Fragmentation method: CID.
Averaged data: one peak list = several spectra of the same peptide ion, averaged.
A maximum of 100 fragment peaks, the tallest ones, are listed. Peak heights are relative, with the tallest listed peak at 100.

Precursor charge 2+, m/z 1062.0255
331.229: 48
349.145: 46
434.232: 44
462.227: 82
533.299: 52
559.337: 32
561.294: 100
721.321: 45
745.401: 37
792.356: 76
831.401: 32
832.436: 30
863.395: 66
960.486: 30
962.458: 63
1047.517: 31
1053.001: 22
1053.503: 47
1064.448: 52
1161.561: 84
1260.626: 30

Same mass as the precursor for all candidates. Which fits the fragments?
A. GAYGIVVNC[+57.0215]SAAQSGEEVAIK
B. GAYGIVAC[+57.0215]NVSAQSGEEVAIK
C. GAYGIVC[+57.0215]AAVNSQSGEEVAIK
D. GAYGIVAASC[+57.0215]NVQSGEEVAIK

(C)
Matches among the b and y ions: 9 for A, 10 for B, 16 for C and 10 for D.

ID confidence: very strong, 99%
Fragment assignments: 331.23 is y3, 559.34 is y5, 745.40 is y7, 832.44 is y8, 960.49 is y9, 1047.52 is y10, 1161.56 is y11, 1260.63 is y12, 831.40 is y16++, 349.15 is b4, 462.23 is b5, 561.29 is b6, 721.32 is b7, 792.36 is b8, 863.40 is b9, 962.46 is b10, 434.23 is a5, 533.30 is a6, 1053.00 is parent-H2O++, 1053.50 is parent-NH3++